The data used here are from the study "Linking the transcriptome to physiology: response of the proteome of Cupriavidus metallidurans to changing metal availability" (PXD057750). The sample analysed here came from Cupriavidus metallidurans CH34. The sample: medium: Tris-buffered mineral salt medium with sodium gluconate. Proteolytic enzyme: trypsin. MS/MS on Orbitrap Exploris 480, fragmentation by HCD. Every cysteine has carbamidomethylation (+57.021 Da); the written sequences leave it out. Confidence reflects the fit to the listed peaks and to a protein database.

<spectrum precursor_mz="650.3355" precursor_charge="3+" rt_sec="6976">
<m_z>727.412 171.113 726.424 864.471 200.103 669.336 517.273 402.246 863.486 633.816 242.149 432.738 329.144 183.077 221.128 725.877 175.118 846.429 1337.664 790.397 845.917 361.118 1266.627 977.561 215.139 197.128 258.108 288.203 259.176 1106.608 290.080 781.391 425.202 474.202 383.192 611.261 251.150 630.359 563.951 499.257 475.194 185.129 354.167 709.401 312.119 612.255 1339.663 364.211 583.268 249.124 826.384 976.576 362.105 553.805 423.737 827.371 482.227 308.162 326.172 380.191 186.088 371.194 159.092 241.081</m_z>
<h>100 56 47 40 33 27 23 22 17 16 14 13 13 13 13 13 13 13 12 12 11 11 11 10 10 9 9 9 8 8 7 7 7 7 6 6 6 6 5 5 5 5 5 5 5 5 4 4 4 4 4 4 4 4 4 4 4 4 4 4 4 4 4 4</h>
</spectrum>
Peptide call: GLAQEIACEIHPLN[+0.9840]NLR, very high, 98%
Modified residues: deamidation on N14
Elemental formula: C83H137N25O27S
Bond coverage: 15 of 16
Source protein: Maleylacetoacetate isomerase (maiA, Q1LRR0)
Residues: 97-113
Protein's organism: Cupriavidus metallidurans
Residues whose order the peaks leave open: G1-L2
Fragment matches: 171.113 b2 | 175.118 y1 | 185.129 int LA | 200.103 int AQ | 242.149 b3 | 251.150 int IH | 258.108 int QE | 288.203 y2 | 290.080 int CE | 326.172 int PLN[+0.9840] | 329.144 int AQE | 361.118 int ACE | 364.211 y6++ | 371.194 int QEI | 380.191 int EIH | 402.246 y3 | 432.738 y7++ | 474.202 int EIAC | 482.227 b5-NH3 | 499.257 b5 | 517.273 y4 | 553.805 y9++ | 630.359 y5 | 633.816 y10++ | 669.336 y11++ | 725.877 y12++ | 727.412 y6 | 781.391 y13-H2O++ | 790.397 y13++ | 826.384 b8-NH3 | 845.917 y14-NH3++ | 864.471 y7 | 977.561 y8 | 1106.608 y9 | 1266.627 y10 | 1337.664 y11